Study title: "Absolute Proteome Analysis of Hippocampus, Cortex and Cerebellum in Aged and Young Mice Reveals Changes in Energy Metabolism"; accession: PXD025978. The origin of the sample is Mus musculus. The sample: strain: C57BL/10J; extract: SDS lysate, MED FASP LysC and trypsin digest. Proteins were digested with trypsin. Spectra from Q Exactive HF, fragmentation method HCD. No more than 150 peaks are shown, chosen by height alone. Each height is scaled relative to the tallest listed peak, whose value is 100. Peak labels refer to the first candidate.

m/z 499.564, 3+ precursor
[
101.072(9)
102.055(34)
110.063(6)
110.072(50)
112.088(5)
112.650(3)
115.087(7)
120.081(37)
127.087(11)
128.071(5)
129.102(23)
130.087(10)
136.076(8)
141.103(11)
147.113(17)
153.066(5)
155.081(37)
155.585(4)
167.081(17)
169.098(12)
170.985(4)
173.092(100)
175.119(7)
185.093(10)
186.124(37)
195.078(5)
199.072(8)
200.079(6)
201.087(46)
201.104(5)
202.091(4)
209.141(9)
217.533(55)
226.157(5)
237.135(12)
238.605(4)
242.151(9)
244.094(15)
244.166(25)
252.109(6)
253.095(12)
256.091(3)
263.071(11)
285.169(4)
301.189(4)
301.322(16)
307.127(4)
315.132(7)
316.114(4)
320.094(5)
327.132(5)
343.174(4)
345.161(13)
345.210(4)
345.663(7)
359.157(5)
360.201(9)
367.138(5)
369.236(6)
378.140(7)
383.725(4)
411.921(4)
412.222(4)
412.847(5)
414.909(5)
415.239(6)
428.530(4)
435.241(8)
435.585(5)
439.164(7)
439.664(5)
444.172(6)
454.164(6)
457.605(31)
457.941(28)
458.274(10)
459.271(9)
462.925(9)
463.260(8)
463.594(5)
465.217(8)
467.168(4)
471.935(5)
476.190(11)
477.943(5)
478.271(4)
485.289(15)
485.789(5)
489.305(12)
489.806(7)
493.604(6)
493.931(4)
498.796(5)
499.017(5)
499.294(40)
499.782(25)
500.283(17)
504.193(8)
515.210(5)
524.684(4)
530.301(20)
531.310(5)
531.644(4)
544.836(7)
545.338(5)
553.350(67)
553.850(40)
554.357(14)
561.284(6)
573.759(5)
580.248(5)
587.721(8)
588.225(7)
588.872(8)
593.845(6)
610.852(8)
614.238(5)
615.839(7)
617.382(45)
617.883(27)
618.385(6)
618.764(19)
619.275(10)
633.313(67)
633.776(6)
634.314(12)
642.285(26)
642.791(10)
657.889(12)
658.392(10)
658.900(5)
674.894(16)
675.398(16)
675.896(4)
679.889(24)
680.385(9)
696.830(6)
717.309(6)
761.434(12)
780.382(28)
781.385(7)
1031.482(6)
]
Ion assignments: [(633.313, "y6"), (110.072, "immonium H"), (120.081, "immonium F"), (186.124, "a2"), (780.382, "y7"), (642.285, "y11^2"), (530.301, "y5"), (634.314, "y6 13C"), (642.791, "y11^2 13C"), (459.271, "y4"), (360.201, "y3"), (504.193, "internal HDNH"), (175.119, "y1"), (781.385, "y7 13C"), (633.776, "y11-17^2"), (1031.482, "y9"), (717.309, "b6"), (359.157, "b6^2"), (367.138, "internal HDN"), (112.088, "immonium R-17"), (573.759, "y10^2"), (531.310, "y5 13C"), (580.248, "b5"), (428.530, "y11^3"), (343.174, "y3-17")]
Likeliest peptide: NVHDNHFCAVNAR
Assignment confidence: 99%
Other candidates: -
Modified residues: none
Intensity explained: 21%
Cleavages seen: 10 of 12
Protein match: Coronin-2B (Coro2b, Q8BH44)
Residues: 39-51
Species: Mus musculus
Precursor neutral mass: 1495.670 Da